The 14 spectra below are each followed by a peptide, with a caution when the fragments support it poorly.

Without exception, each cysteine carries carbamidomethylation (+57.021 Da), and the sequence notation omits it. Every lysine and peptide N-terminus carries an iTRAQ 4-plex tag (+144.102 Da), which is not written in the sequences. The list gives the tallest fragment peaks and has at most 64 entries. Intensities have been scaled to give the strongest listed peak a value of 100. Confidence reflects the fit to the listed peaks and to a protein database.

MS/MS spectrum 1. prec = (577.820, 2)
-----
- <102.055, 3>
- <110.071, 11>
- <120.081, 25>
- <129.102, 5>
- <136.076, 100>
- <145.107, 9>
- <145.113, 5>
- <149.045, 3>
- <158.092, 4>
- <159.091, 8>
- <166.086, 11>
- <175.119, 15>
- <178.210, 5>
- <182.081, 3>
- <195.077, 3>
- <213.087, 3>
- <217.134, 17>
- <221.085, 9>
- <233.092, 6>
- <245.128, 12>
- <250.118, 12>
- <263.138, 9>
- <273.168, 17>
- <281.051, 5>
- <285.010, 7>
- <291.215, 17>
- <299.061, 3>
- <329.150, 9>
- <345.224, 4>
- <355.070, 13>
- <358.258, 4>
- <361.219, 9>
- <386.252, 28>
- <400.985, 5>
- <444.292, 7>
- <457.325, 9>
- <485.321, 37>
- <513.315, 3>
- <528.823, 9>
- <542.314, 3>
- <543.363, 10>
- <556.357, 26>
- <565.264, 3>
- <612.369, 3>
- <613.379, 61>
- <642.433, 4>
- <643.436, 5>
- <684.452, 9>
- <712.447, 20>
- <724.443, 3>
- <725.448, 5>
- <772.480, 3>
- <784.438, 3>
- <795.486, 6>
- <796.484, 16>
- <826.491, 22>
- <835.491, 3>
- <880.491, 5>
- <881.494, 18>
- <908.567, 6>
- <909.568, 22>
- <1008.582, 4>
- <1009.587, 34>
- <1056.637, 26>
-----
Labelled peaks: nothing assigned
Suggested sequence: no peptide assigned

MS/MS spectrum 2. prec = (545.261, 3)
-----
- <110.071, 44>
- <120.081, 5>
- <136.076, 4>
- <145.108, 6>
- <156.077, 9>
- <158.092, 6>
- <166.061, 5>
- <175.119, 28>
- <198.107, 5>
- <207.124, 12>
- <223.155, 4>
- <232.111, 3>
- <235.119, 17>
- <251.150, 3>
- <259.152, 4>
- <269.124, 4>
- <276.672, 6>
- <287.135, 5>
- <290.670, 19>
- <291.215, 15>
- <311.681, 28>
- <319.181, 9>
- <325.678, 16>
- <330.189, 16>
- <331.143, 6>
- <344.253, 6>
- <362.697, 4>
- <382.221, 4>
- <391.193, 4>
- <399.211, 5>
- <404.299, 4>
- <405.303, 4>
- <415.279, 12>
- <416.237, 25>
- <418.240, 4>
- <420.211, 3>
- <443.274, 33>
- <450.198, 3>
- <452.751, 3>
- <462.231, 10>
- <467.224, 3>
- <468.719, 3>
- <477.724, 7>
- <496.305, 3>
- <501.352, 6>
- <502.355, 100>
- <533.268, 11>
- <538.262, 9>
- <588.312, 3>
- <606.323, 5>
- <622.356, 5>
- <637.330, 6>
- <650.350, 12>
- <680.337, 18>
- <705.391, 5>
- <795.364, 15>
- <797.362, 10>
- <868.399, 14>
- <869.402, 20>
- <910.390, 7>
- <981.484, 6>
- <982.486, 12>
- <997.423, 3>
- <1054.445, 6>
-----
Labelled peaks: nothing assigned
Suggested sequence: unknown

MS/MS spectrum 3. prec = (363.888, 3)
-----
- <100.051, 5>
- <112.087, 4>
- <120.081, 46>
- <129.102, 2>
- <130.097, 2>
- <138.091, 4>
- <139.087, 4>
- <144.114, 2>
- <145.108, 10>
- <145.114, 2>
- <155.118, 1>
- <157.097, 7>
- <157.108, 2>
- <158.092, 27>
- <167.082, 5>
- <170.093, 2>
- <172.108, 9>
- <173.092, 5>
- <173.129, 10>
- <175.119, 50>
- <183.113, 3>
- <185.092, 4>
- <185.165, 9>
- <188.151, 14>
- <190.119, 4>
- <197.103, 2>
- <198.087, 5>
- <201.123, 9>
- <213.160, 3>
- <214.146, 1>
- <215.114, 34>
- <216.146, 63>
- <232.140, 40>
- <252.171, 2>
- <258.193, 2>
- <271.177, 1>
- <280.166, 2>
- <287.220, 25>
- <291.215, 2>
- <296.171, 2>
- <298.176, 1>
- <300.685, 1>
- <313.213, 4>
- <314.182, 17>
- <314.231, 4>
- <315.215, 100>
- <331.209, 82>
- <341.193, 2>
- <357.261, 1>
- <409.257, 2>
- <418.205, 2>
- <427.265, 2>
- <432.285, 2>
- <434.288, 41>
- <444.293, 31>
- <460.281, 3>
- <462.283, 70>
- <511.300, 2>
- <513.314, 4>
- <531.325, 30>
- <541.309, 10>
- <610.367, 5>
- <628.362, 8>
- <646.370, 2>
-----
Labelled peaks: {"175.12": "y1 +R", "280.17": "y4++ +RDI", "232.14": "b1 +S", "331.21": "b2 +V", "531.33": "b4 +VT", "157.11": "y1-H2O", "158.09": "y1-NH3", "271.18": "y2-NH3", "513.31": "b4-H2O", "112.09": "imm(R-NH3)", "145.11": "whole tag"}
Suggested sequence: SVVTRDIR
ID confidence: less likely
Alternative assignments: -

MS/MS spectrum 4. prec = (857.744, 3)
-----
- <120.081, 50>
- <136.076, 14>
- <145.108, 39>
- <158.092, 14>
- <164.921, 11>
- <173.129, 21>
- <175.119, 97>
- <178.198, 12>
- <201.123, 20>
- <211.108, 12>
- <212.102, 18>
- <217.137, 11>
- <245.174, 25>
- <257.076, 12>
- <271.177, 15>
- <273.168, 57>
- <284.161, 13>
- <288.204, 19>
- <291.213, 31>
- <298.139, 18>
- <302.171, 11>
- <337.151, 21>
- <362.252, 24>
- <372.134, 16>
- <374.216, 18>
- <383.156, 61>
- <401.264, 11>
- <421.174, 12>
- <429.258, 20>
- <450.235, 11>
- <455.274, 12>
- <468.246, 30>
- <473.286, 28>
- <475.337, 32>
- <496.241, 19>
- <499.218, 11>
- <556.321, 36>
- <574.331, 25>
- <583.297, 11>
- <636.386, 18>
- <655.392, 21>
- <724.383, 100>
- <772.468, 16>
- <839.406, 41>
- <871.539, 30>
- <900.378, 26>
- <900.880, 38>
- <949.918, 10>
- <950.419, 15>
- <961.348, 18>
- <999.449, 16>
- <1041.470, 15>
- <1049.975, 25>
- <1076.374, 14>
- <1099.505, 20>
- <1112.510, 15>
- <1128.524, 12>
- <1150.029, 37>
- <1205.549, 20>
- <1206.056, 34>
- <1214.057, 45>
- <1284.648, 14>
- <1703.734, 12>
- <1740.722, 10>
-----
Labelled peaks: nothing assigned
Suggested sequence: unassigned

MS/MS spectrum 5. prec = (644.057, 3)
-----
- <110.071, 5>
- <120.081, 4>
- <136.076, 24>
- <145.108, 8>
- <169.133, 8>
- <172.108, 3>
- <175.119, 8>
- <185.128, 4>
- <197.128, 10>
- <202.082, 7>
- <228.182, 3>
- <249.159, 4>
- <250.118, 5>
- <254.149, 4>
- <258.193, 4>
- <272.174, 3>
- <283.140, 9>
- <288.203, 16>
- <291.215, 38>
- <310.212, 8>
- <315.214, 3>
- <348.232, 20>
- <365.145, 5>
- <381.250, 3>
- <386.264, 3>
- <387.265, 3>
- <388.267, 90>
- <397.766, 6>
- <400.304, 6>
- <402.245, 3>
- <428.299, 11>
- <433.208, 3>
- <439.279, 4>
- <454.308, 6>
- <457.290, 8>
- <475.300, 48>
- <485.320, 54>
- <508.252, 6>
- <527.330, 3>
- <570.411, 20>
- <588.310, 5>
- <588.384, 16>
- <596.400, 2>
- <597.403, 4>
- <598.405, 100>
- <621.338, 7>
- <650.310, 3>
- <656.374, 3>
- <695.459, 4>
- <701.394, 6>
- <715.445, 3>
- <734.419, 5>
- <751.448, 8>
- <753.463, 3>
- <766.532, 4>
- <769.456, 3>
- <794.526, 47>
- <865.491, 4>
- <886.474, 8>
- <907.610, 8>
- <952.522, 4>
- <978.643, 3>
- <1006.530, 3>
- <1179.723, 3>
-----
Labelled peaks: nothing assigned
Suggested sequence: none found

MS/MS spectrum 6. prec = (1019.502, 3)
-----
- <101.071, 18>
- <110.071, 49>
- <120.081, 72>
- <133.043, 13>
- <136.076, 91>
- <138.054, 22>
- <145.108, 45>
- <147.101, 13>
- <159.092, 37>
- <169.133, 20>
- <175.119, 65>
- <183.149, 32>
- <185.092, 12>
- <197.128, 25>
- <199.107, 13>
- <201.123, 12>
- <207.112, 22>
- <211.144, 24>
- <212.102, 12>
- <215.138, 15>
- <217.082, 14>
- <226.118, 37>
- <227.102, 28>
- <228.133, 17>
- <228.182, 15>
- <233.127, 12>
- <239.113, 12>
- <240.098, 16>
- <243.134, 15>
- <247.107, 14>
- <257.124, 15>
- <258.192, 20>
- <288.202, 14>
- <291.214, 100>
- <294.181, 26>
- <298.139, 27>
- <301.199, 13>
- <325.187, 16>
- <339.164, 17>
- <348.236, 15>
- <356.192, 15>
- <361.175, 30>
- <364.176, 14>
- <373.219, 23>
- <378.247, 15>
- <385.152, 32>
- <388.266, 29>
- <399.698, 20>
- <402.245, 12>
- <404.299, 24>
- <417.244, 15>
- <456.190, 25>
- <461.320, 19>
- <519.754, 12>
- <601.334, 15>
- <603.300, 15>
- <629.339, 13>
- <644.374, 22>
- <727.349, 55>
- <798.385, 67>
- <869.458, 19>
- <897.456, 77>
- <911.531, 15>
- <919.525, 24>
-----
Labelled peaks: nothing assigned
Suggested sequence: unidentified

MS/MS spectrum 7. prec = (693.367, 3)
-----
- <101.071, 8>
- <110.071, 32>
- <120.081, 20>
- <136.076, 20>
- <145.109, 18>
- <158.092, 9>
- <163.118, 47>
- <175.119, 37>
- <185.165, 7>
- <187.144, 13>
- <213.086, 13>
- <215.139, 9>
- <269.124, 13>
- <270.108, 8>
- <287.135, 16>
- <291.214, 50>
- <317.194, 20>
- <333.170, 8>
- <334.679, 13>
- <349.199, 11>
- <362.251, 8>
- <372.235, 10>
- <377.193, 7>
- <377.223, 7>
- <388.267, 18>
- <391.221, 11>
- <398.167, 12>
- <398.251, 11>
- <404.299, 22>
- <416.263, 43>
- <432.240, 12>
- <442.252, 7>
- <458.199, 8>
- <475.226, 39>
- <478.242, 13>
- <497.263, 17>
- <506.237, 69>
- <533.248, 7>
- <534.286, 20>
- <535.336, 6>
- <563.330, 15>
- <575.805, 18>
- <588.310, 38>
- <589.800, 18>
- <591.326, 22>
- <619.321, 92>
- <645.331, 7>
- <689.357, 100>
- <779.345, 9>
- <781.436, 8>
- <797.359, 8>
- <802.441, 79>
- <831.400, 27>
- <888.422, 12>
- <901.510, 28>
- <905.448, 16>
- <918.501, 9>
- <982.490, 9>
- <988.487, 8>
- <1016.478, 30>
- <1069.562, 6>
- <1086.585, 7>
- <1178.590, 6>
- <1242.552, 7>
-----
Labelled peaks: {"291.21": "y1 +K", "362.25": "y2 +A", "918.50": "y8", "533.25": "b3 +WSD", "797.36": "b5 +YT", "779.35": "b5-H2O", "110.07": "imm(H)", "136.08": "imm(Y)", "145.11": "whole tag"}
Suggested sequence: WSDYTLHLPTGSDVAK
ID confidence: about even
Alternative assignments: -

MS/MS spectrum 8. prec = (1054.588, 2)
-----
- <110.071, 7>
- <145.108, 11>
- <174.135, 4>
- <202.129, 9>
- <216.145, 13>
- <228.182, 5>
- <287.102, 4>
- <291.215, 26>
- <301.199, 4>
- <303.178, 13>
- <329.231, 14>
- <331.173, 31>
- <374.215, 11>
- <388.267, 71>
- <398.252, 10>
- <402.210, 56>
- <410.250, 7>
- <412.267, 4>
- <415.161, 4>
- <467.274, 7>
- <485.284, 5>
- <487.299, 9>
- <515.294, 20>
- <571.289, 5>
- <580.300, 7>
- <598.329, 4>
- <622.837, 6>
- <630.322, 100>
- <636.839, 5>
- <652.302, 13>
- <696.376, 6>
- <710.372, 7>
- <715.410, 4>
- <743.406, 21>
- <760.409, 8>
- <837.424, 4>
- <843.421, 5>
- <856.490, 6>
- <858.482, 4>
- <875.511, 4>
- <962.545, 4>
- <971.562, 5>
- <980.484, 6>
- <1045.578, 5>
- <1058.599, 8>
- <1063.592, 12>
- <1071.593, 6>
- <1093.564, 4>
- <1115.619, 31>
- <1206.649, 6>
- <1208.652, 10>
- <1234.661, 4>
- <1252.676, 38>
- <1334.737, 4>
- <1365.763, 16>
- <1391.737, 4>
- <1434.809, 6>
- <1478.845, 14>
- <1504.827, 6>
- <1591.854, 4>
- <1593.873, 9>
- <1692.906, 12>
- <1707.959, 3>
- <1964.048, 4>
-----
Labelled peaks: {"291.22": "y1 +K", "1058.60": "y8", "1115.62": "y9 +G", "1593.87": "y13", "216.15": "b1 +A", "303.18": "b2 +S", "715.41": "y12-NH3++", "1045.58": "precursor-H2O++", "145.11": "whole tag"}
Suggested sequence: ASVIM[Oxidation]AFIGQSAPDIRK
ID confidence: less likely
Alternative assignments: -

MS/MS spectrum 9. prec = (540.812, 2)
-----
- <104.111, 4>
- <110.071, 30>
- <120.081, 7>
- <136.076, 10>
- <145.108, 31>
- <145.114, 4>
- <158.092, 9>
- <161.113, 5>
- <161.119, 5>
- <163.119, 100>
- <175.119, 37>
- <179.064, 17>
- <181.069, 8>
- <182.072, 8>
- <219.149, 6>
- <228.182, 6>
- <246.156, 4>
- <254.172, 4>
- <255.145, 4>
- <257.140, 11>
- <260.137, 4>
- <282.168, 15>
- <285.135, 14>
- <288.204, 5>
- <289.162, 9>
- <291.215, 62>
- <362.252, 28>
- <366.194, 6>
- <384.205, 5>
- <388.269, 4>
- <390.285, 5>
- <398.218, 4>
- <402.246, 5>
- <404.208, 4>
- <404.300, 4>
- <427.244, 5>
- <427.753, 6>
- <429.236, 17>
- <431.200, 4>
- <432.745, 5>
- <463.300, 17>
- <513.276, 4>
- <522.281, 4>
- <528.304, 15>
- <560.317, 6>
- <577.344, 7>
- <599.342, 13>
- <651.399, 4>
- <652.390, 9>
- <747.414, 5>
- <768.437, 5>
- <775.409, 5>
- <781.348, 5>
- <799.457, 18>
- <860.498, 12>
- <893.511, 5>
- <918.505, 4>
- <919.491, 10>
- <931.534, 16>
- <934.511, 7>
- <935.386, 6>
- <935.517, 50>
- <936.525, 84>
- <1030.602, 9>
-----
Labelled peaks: {"175.12": "y1 +R", "288.20": "y2 +L", "402.25": "y3 +N", "652.39": "y5 +LH", "799.46": "y6 +F", "282.17": "b1 +H", "429.24": "b2 +F", "158.09": "y1-NH3", "522.28": "y4-NH3", "775.41": "b5-H2O", "254.17": "a1", "110.07": "imm(H)", "120.08": "imm(F)", "145.11": "whole tag"}
Suggested sequence: HFLHNLR
ID confidence: about even
Alternative assignments: -

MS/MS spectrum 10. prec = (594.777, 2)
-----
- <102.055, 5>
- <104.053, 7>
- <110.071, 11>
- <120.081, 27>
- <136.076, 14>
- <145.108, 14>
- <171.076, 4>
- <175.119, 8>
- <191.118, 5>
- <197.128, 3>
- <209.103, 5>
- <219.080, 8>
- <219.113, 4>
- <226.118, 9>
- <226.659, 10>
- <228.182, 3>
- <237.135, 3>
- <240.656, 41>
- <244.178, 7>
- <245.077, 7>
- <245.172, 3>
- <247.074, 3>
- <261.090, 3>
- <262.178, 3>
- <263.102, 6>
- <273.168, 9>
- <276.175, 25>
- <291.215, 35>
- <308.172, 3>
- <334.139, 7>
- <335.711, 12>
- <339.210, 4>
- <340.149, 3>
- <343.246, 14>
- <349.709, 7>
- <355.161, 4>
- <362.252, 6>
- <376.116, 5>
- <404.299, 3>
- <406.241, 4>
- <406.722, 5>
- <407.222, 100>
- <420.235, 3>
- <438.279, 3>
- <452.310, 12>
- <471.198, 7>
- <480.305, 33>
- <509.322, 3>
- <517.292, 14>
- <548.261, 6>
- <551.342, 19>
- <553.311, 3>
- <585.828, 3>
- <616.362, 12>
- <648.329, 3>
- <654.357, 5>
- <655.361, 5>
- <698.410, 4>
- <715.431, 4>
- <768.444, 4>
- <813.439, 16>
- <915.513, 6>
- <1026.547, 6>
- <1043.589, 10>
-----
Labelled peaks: nothing assigned
Suggested sequence: none found

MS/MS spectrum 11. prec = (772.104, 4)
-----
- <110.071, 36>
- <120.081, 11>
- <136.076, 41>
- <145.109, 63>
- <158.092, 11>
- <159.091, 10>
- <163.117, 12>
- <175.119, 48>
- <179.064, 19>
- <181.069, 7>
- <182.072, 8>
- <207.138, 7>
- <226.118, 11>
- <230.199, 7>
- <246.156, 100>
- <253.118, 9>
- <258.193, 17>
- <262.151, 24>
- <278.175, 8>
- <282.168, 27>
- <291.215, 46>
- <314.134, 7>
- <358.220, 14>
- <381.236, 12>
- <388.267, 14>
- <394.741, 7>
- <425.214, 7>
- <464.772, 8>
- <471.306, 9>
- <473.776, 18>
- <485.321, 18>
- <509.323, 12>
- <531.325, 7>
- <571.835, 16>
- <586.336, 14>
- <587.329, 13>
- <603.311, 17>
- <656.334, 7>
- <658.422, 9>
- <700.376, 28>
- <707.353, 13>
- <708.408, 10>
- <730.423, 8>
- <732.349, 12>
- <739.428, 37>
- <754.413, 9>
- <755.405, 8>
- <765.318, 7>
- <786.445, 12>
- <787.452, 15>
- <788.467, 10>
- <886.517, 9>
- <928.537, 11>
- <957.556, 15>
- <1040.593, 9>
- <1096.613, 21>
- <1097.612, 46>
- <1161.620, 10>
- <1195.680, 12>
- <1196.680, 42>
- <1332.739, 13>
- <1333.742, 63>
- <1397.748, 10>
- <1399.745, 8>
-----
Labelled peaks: nothing assigned
Suggested sequence: none found

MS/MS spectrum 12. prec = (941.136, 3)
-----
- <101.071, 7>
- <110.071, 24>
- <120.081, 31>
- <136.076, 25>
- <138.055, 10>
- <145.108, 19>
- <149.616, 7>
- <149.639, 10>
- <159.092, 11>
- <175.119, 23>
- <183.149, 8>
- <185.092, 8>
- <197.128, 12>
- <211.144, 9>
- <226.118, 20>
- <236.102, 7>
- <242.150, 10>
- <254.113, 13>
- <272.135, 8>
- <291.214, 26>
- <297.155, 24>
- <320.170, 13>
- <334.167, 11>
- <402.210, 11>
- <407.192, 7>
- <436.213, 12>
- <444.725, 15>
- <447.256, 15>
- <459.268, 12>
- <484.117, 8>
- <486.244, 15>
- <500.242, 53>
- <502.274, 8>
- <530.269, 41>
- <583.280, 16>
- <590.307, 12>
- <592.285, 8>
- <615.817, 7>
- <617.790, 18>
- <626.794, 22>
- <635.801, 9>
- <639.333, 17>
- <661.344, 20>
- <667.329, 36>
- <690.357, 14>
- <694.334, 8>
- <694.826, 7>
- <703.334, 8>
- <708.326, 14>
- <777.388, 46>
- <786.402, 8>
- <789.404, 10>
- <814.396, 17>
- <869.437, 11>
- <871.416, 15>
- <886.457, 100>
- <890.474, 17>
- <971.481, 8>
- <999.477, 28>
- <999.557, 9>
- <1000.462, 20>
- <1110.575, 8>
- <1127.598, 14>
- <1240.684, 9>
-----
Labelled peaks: nothing assigned
Suggested sequence: unassigned

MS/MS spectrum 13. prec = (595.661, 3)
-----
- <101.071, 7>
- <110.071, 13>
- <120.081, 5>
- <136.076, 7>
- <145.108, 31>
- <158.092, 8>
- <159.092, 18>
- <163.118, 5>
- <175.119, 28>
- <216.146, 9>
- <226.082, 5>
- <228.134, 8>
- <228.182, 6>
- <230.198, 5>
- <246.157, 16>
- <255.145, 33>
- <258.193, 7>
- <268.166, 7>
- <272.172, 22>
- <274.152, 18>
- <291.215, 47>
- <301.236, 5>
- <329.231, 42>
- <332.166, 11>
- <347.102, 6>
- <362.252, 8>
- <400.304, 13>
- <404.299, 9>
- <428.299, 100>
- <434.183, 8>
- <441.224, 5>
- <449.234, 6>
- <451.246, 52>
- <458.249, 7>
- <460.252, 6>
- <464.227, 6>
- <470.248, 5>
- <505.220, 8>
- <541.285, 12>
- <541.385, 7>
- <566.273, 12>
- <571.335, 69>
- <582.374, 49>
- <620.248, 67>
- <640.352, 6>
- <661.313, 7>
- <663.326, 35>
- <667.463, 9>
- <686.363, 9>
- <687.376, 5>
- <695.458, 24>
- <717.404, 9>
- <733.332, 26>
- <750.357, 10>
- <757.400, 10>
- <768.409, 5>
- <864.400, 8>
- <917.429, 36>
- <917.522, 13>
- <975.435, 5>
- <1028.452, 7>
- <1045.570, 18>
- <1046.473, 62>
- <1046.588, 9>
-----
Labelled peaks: nothing assigned
Suggested sequence: none found

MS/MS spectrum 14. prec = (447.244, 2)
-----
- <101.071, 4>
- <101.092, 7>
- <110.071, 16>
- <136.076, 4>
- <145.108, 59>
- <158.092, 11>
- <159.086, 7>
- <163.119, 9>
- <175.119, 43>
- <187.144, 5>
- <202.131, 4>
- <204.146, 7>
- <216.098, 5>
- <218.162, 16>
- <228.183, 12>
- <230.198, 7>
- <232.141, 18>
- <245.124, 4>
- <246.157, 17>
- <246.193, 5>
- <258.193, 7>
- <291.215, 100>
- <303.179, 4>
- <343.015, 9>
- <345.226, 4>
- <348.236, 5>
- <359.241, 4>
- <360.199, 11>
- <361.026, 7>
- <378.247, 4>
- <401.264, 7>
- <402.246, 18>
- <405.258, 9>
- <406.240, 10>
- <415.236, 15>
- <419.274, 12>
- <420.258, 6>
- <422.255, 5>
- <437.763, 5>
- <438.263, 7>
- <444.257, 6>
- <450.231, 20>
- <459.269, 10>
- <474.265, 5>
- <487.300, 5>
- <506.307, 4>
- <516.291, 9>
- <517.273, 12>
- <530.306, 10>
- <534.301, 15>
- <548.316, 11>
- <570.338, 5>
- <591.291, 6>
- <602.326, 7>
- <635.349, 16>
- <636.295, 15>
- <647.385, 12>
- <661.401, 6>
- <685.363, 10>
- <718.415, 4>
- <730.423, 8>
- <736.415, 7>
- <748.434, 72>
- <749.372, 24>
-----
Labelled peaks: nothing assigned
Suggested sequence: no confident match

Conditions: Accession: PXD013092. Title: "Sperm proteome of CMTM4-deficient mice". Species of origin: Mus musculus. Sample details: material: sperm; itraq mix: Cmtm4 knockout and wild type. Proteins were subjected to digestion with trypsin. Spectrometer: Q Exactive.